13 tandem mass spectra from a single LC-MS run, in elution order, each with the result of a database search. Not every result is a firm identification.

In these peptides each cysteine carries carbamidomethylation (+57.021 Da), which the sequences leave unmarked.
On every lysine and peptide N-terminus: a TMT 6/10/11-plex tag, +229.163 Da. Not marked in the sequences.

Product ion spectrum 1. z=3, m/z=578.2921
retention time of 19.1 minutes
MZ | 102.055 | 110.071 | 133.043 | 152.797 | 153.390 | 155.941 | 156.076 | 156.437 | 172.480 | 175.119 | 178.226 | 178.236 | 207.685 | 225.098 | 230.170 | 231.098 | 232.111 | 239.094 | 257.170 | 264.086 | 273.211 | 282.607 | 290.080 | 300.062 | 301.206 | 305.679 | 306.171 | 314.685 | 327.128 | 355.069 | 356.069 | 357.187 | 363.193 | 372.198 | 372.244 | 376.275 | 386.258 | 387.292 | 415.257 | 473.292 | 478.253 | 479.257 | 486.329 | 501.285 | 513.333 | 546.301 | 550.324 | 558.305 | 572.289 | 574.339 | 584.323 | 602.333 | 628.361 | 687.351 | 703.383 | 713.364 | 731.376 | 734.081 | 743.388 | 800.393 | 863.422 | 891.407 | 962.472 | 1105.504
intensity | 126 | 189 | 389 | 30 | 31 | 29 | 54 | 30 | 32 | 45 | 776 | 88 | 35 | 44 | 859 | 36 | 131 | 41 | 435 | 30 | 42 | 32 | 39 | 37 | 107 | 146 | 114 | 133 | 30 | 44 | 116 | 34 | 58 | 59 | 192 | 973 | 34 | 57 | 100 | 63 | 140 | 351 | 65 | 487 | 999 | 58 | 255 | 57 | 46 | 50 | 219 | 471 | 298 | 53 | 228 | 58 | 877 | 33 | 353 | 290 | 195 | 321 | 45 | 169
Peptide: AAETECVDN[+0.9840]HK
How sure: probable
Other possibilities: none
Share of listed intensity explained: 70%; Bonds covered: 10 of 10; Taxon: Rattus norvegicus; Order taken from the database: none
Peak annotations:
Imm-E: 102.06
Imm-H: 110.07
Imm-C(cam): 133.04
whole tag: 230.17
internal-ET: 231.10
y2(2+): 257.17
a1: 273.21
internal-EC: 290.08
b1: 301.21
y3-NH3(2+): 306.17
y3(2+): 314.69
y4-H2O(2+): 363.19
y4(2+): 372.20
b2: 372.24
y1: 376.28
a3: 473.29
b3: 501.29
y2: 513.33
parent-H2O(3+): 572.29
a4: 574.34
b4-H2O: 584.32
b4: 602.33
y3: 628.36
a5: 703.38
b5-H2O: 713.36
b5: 731.38
y4: 743.39
b6: 891.41
b8: 1105.50

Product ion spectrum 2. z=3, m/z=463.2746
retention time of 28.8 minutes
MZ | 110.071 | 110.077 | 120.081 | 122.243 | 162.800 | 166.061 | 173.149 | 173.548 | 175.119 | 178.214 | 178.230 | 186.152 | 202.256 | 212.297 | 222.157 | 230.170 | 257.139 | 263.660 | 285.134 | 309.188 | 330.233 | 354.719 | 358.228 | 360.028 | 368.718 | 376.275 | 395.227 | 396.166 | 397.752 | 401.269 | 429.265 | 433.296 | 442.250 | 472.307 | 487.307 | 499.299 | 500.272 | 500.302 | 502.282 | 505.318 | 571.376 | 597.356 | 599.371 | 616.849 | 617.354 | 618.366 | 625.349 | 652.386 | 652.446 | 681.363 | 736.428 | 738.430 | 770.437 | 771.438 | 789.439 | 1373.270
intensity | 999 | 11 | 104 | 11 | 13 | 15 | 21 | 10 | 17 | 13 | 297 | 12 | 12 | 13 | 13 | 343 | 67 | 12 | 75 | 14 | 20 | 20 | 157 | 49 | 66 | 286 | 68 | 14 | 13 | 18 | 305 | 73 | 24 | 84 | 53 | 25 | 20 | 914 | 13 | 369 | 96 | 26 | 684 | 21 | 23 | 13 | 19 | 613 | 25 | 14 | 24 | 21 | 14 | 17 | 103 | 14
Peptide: QAAVHFEK
How sure: confident
Other possibilities: none
Share of listed intensity explained: 86%; Bonds covered: 7 of 7; Taxon: Rattus norvegicus; Order taken from the database: none
Peak annotations:
Imm-H: 110.07
Imm-F: 120.08
whole tag: 230.17
internal-HF-CO: 257.14
internal-HF: 285.13
a1: 330.23
b1: 358.23
b5(2+): 368.72
y1: 376.28
y4(2+): 395.23
a2: 401.27
b2: 429.27
b6(2+): 442.25
a3: 472.31
y2-H2O: 487.31
b3: 500.30
y2: 505.32
a4: 571.38
b4: 599.37
y3: 652.39
b5: 736.43
y4-H2O: 771.44
y4: 789.44

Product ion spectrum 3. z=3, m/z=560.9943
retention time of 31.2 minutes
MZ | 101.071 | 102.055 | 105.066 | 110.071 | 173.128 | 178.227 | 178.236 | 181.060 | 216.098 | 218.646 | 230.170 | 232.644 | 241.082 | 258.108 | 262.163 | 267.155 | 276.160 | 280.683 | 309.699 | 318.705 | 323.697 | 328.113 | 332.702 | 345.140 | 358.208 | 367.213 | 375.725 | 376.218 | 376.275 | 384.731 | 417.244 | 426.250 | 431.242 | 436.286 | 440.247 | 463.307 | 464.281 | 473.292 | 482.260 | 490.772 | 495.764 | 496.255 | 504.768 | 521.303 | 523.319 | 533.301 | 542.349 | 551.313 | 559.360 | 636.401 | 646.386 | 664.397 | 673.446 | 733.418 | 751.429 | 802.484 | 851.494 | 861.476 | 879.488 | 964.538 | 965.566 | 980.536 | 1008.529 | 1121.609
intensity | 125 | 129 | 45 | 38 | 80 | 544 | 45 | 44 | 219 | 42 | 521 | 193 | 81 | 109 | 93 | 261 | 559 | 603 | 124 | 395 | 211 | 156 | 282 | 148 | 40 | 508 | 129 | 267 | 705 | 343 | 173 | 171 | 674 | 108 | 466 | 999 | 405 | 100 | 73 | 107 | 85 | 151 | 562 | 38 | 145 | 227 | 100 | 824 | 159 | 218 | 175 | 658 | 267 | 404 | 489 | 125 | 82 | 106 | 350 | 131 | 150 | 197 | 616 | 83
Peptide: PHSISQELPSK
How sure: confident
Other possibilities: none
Share of listed intensity explained: 80%; Bonds covered: 9 of 10; Taxon: Rattus norvegicus; Order taken from the database: P1-H2
Peak annotations:
Imm-Q: 101.07
Imm-E: 102.06
Imm-H: 110.07
internal-SQ: 216.10
whole tag: 230.17
b2(2+): 232.64
internal-QE: 258.11
b3-H2O(2+): 267.16
b3(2+): 276.16
y3(2+): 280.68
b4-H2O(2+): 323.70
b4(2+): 332.70
internal-SQE: 345.14
b5-H2O(2+): 367.21
b5(2+): 376.22
y1: 376.28
b6-H2O(2+): 431.24
a2: 436.29
b6(2+): 440.25
y2: 463.31
b2: 464.28
b7-H2O(2+): 495.76
b7-NH3(2+): 496.26
b7(2+): 504.77
a3: 523.32
b3-H2O: 533.30
y3-H2O: 542.35
b3: 551.31
a4: 636.40
b4-H2O: 646.39
b4: 664.40
y4: 673.45
b5-H2O: 733.42
b5: 751.43
y5: 802.48
a6: 851.49
b6-H2O: 861.48
b6: 879.49
a7: 980.54
b7: 1008.53
b8: 1121.61

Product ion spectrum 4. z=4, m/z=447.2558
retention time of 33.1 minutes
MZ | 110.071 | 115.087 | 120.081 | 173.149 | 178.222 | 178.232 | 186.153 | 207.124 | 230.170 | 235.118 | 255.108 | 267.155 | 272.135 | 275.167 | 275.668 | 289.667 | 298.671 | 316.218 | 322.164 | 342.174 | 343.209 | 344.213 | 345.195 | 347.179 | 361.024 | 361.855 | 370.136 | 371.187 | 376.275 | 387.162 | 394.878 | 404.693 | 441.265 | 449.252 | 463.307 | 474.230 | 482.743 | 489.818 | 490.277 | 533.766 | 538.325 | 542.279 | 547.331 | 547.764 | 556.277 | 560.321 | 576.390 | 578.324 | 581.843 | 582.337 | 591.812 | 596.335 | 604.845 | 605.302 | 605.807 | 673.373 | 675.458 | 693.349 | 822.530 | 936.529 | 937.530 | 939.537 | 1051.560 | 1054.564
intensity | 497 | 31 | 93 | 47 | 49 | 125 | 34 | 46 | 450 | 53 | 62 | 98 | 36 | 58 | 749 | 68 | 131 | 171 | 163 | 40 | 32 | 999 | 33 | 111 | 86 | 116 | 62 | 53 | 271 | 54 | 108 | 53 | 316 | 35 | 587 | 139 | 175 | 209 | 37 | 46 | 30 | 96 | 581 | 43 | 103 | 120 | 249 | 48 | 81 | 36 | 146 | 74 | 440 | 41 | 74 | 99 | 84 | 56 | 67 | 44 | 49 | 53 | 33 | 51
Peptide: NPHN[+0.9840]DRFVLSK
How sure: confident
Other possibilities: none
Share of listed intensity explained: 71%; Bonds covered: 10 of 10; Taxon: Rattus norvegicus; Order taken from the database: none
Peak annotations:
Imm-H: 110.07
Imm-F: 120.08
internal-PH-CO: 207.12
whole tag: 230.17
internal-PH: 235.12
internal-DR: 272.14
b3(2+): 289.67
a1: 316.22
b6(3+): 322.16
b1: 344.21
b4(2+): 347.18
b7(3+): 371.19
y1: 376.28
internal-N[+0.9840]DR: 387.16
b5(2+): 404.69
b2: 441.27
y9(3+): 449.25
y2: 463.31
b6-NH3(2+): 474.23
b6(2+): 482.74
y6(2+): 489.82
y7-H2O(2+): 538.33
y7(2+): 547.33
b7-NH3(2+): 547.76
b7(2+): 556.28
y3: 576.39
b3: 578.32
y8-NH3(2+): 596.34
y8(2+): 604.85
b8(2+): 605.81
y9(2+): 673.37
y4: 675.46
b4: 693.35
y5: 822.53

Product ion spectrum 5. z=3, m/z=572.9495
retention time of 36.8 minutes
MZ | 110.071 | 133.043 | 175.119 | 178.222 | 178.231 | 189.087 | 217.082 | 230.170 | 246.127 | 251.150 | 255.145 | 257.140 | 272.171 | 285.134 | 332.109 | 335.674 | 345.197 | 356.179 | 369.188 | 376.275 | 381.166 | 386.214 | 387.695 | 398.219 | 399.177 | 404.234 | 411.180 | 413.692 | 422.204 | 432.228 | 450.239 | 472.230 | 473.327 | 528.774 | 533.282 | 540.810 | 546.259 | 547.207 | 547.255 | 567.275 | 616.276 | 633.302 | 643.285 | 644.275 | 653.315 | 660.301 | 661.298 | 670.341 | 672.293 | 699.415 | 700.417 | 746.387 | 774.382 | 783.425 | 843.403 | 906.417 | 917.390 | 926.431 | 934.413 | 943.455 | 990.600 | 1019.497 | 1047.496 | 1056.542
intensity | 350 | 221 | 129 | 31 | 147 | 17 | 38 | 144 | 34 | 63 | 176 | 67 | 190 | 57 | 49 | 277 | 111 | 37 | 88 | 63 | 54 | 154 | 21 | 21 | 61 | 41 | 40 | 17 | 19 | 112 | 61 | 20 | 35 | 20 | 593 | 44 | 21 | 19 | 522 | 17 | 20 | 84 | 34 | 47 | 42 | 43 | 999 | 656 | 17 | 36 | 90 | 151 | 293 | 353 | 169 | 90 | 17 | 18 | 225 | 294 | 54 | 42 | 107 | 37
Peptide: DSN[+0.9840]NLCLHFNPR
How sure: probable
Other possibilities: none
Share of listed intensity explained: 86%; Bonds covered: 11 of 11; Taxon: Rattus norvegicus; Order taken from the database: none
Peak annotations:
Imm-H: 110.07
Imm-C(cam): 133.04
y1: 175.12
whole tag: 230.17
internal-LH: 251.15
y2-NH3: 255.15
internal-HF-CO: 257.14
y2: 272.17
internal-HF: 285.13
y5(2+): 335.67
b1: 345.20
y3-NH3: 369.19
y3: 386.21
internal-LHF: 398.22
internal-HFN: 399.18
a2: 404.23
internal-CLH: 411.18
b2: 432.23
y7(2+): 472.23
y8(2+): 528.77
y4: 533.28
b3: 547.26
parent-NH3(3+): 567.28
a4: 633.30
b4-H2O: 643.29
b4-NH3: 644.28
y5-NH3: 653.32
b4: 661.30
y5: 670.34
a5: 746.39
b5: 774.38
y6: 783.43
a6: 906.42
b6-NH3: 917.39
y7-NH3: 926.43
b6: 934.41
y7: 943.46
a7: 1019.50
b7: 1047.50
y8: 1056.54

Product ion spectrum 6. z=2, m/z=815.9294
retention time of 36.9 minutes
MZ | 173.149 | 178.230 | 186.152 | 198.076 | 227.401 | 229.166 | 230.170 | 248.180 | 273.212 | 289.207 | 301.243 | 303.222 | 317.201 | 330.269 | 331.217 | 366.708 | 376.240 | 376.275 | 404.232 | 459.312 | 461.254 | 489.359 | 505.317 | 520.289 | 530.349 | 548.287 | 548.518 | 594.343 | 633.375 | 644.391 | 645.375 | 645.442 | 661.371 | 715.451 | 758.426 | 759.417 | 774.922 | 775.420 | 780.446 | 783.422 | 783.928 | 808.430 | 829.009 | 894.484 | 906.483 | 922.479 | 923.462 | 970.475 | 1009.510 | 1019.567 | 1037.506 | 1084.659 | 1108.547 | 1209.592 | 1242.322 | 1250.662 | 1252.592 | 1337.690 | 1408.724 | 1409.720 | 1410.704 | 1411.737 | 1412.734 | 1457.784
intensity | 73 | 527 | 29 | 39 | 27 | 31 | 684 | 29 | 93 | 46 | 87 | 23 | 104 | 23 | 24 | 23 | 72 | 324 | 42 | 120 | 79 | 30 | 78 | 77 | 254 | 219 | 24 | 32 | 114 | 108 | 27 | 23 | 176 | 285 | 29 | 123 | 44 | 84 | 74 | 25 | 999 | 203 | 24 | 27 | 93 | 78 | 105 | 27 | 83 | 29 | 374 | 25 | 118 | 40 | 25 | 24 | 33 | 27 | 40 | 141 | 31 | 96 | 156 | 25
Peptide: SSGSLFNN[+0.9840]AM[+15.9949]K
How sure: probable
Other possibilities: SSGSLFN[+0.9840]NAM[+15.9949]K [unlikely]
Share of listed intensity explained: 64%; Bonds covered: 10 of 10; Order taken from the database: none
Peak annotations under the best match:
whole tag: 230.17
a1: 289.21
b1: 317.20
a2: 376.24
y1: 376.28
b2: 404.23
y2-CH4SO: 459.31
b3: 461.25
a4: 520.29
y3-CH4SO: 530.35
b4: 548.29
y3: 594.34
a5: 633.38
y4-CH4SO: 645.38
b5: 661.37
y5-CH4SO: 759.42
a6: 780.45
parent-CH4SO(2+): 783.93
b6: 808.43
a7: 894.48
y6-CH4SO: 906.48
b7: 922.48
y6: 970.48
a8: 1009.51
y7-CH4SO: 1019.57
b8: 1037.51
b9: 1108.55

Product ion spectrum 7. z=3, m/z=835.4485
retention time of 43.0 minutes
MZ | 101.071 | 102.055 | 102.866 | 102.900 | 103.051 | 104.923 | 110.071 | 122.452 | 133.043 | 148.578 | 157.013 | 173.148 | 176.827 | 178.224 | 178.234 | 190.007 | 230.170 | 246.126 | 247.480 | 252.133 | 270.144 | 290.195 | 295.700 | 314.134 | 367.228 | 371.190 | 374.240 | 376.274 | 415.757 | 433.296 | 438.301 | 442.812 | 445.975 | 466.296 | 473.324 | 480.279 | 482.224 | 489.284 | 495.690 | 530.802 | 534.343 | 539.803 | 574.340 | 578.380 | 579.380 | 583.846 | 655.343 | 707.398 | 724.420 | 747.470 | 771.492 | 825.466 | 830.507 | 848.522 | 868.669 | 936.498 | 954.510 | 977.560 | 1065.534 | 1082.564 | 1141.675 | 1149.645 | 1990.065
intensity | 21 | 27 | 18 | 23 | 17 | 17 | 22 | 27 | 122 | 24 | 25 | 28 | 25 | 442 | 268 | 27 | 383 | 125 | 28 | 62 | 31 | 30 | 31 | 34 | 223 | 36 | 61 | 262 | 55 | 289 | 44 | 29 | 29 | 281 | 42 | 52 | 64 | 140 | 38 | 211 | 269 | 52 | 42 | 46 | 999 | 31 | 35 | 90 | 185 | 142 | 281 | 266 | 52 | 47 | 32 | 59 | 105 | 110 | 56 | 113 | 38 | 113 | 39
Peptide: HVLPATETACLQETW[+3.9949]TGK
How sure: probable
Other possibilities: none
Share of listed intensity explained: 73%; Bonds covered: 16 of 17; Taxon: Rattus norvegicus; Order taken from the database: P4-A5
Peak annotations:
Imm-Q: 101.07
Imm-E: 102.06
Imm-H: 110.07
Imm-C(cam): 133.04
whole tag: 230.17
internal-PAT-H2O: 252.13
internal-PAT: 270.14
b3(2+): 290.20
b1: 367.23
internal-LQE: 371.19
b5(2+): 374.24
y1: 376.27
b6-H2O(2+): 415.76
y2: 433.30
a2: 438.30
b2: 466.30
b7-H2O(2+): 480.28
b7(2+): 489.28
b8-H2O(2+): 530.80
y3: 534.34
b8(2+): 539.80
b3: 579.38
b10(2+): 655.34
y4-NH3: 707.40
y4: 724.42
b5: 747.47
y5: 825.47
b6-H2O: 830.51
b6: 848.52
y6-H2O: 936.50
y6: 954.51
b7: 977.56
y7-NH3: 1065.53
y7: 1082.56
b9: 1149.65

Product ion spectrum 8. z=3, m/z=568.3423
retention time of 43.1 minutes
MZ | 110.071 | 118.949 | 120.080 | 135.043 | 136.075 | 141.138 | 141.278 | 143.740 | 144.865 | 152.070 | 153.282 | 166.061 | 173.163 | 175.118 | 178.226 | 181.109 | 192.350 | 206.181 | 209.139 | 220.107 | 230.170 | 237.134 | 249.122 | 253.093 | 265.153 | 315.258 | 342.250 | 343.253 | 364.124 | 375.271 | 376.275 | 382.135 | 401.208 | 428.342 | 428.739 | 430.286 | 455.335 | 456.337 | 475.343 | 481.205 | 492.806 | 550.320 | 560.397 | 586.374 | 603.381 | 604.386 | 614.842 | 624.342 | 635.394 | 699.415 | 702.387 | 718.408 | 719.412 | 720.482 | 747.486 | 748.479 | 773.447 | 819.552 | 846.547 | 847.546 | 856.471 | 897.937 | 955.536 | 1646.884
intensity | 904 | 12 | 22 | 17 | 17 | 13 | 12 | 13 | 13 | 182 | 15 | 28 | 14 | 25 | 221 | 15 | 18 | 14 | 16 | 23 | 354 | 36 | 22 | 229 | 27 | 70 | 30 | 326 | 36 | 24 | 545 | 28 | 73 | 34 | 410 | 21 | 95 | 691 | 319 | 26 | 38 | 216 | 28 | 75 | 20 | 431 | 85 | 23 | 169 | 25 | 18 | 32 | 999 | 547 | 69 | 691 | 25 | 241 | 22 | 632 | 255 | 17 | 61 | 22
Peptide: no confident match

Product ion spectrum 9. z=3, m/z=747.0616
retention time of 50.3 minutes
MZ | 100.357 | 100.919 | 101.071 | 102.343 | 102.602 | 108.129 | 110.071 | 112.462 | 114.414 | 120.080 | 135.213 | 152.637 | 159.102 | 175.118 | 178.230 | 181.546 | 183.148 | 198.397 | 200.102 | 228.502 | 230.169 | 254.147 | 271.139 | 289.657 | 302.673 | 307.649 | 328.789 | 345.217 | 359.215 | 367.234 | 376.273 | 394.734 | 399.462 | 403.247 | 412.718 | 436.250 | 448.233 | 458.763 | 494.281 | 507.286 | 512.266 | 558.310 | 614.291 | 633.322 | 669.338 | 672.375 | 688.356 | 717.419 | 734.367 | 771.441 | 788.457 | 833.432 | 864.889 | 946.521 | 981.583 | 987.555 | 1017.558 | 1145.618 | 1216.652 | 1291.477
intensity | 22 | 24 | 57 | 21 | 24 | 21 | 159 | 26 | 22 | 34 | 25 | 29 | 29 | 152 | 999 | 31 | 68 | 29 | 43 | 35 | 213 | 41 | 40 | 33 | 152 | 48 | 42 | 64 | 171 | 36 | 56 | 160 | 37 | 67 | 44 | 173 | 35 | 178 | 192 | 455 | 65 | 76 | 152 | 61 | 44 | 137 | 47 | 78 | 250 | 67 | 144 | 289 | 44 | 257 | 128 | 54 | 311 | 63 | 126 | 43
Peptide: CH[+15.9949]APLAQAQALVTSELER
How sure: likely
Other possibilities: none
Peak annotations:
Imm-Q: 101.07
Imm-H: 110.07
y1: 175.12
whole tag: 230.17
internal-AQA: 271.14
b3(2+): 307.65
b5(2+): 412.72
b6(2+): 448.23
b7(2+): 512.27
b3: 614.29
y5: 633.32
y6: 734.37
y7: 833.43
y8: 946.52
y9: 1017.56
y10: 1145.62
y11: 1216.65

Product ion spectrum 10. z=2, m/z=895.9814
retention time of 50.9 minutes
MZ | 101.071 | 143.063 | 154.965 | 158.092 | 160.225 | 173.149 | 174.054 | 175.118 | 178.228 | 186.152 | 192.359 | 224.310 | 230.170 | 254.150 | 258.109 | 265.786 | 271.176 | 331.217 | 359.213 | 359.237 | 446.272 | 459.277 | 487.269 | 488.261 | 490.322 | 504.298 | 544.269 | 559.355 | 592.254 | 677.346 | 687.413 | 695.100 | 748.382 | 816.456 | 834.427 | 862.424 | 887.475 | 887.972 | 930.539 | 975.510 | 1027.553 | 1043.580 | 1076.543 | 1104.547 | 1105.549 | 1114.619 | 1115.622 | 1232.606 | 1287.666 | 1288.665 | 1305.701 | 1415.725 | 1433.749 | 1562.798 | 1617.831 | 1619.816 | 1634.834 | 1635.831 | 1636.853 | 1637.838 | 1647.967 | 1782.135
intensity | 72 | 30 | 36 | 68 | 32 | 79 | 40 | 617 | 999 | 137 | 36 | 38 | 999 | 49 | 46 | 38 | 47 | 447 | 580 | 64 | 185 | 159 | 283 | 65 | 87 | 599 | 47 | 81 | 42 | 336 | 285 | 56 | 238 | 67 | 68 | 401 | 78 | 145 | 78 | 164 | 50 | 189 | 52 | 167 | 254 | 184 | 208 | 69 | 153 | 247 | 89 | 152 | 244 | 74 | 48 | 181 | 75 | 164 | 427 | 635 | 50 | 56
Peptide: EQW[+3.9949]ANLEQLSAIR
How sure: probable
Other possibilities: none
Share of listed intensity explained: 55%; Bonds covered: 11 of 12; Taxon: Rattus norvegicus; Order taken from the database: A11-I12
Peak annotations:
Imm-Q: 101.07
y1-NH3: 158.09
y1: 175.12
whole tag: 230.17
internal-EQ: 258.11
y2-NH3: 271.18
a1: 331.22
b1: 359.21
y3: 359.24
y4: 446.27
a2: 459.28
b2: 487.27
y5: 559.36
b3: 677.35
y6: 687.41
b4: 748.38
y7: 816.46
a5: 834.43
b5: 862.42
parent-NH3(2+): 887.48
parent-NH3(2+) isotope: 887.97
b6: 975.51
y9: 1043.58
b7: 1104.55
y10: 1114.62
y10 isotope: 1115.62
b8: 1232.61
y11-NH3: 1287.67

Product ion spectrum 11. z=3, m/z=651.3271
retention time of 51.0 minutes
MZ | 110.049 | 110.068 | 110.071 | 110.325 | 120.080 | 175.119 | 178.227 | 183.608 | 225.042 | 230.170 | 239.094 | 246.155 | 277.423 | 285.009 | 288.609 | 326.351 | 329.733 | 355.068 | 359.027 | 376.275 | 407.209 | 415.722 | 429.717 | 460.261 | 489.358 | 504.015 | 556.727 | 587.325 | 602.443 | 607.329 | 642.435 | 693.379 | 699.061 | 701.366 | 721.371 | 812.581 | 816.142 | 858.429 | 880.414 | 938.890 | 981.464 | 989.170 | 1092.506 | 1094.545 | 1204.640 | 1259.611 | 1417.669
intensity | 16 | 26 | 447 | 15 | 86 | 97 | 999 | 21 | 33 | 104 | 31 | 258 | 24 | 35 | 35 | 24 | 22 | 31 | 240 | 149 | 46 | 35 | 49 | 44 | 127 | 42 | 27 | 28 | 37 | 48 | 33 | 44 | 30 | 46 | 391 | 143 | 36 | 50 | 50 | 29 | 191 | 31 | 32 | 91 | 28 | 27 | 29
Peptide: ETFNHLTSW[+3.9949]LEDAR
How sure: probable
Other possibilities: none
Share of listed intensity explained: 44%; Bonds covered: 8 of 13; Order taken from the database: E1-T2, S8-D12
Peak annotations:
Imm-H: 110.07
Imm-F: 120.08
y1: 175.12
whole tag: 230.17
y2: 246.16
b5(2+): 429.72
b2: 460.26
b3: 607.33
a4: 693.38
b4: 721.37
b5: 858.43
y7: 880.41
y8: 981.46
y9: 1094.55

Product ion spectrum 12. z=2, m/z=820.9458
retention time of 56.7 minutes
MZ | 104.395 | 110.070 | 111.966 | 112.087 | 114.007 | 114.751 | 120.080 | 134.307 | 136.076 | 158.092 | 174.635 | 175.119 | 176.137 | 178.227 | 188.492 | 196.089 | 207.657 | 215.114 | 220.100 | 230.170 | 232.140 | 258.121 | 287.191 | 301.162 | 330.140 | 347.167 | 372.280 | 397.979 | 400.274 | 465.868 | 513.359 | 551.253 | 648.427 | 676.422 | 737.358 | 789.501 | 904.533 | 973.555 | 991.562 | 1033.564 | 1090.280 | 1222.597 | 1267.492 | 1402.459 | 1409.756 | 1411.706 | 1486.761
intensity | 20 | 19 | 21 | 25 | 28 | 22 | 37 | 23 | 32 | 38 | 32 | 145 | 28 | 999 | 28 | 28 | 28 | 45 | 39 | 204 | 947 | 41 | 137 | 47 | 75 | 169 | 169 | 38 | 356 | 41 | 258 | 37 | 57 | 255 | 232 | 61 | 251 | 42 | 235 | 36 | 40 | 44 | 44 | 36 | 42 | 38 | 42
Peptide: GILYIDSVGFN[+0.9840]GR
How sure: confident
Other possibilities: none
Share of listed intensity explained: 69%; Bonds covered: 11 of 12; Taxon: Rattus norvegicus; Order taken from the database: G9-F10
Peak annotations:
Imm-R-NH3: 112.09
Imm-F: 120.08
Imm-Y: 136.08
y1-NH3: 158.09
y1: 175.12
y2-NH3: 215.11
whole tag: 230.17
y2: 232.14
b1: 287.19
y3-NH3: 330.14
y3: 347.17
a2: 372.28
b2: 400.27
b3: 513.36
y5: 551.25
a4: 648.43
b4: 676.42
y7: 737.36
b5: 789.50
b6: 904.53
b7-H2O: 973.56
b7: 991.56
b11: 1409.76

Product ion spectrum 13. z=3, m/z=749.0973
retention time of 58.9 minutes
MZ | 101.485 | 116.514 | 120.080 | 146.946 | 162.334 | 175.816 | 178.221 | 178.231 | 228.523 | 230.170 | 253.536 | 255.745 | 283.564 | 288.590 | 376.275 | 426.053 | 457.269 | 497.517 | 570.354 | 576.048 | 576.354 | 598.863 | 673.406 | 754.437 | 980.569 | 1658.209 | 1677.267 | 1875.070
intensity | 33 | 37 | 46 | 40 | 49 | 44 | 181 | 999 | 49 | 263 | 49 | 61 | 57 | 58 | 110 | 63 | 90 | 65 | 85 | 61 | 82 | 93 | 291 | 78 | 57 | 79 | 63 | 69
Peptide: DRDLAILLGM[+15.9949]LDPAEK selected as M+1
How sure: probable
Other possibilities: none
Share of listed intensity explained: 31%; Bonds covered: 6 of 15; Taxon: Rattus norvegicus; Order taken from the database: D1-I6, M10-D12, A14-E15
Peak annotations:
whole tag: 230.17
y1: 376.28
b6(2+): 457.27
b8(2+): 570.35
y3: 576.35
b9(2+): 598.86
y4: 673.41

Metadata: Derived from Rattus norvegicus. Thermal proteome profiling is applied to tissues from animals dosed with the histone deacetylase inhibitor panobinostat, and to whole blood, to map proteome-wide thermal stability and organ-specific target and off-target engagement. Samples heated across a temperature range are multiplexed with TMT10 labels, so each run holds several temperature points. Protein digestion was performed with trypsin. Which instrument and fragmentation? Q Exactive and HCD.